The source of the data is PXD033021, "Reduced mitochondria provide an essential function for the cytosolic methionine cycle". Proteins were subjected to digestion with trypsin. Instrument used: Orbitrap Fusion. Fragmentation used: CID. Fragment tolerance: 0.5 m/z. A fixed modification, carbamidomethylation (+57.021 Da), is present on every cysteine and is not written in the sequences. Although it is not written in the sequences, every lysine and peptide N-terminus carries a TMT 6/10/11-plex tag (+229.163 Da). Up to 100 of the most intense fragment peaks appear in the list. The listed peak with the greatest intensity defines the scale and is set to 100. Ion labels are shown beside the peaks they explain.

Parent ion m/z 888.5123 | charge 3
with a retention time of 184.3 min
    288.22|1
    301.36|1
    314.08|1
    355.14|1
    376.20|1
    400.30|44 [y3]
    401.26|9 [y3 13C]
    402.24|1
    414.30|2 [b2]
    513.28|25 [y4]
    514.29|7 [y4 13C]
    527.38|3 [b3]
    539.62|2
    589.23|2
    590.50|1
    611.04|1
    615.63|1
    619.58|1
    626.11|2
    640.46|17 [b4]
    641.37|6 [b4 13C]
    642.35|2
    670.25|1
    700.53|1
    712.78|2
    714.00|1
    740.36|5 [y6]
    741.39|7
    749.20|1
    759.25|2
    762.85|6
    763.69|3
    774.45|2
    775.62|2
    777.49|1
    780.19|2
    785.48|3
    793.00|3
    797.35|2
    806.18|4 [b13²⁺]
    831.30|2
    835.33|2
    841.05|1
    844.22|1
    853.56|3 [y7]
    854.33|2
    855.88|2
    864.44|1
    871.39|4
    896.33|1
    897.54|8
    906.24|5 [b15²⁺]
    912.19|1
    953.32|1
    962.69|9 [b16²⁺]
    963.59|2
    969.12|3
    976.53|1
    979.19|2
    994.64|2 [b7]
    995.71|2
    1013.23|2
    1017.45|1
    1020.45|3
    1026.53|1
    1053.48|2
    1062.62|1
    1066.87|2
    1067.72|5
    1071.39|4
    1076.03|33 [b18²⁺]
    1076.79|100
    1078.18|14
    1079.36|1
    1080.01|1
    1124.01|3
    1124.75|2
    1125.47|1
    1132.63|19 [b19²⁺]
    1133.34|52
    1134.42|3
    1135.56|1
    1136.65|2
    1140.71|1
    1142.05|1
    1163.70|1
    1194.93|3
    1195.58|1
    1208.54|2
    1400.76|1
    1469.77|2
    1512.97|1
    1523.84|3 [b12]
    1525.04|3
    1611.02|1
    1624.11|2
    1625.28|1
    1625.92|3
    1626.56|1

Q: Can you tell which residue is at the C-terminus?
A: Residue: arginine (R).

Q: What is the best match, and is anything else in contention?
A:
1. AILLPQETVDDVSSLLNILPQR (prob. 99%)

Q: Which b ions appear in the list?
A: b2, b3, b4, b7, b12, b13, b15, b16, b18 and b19.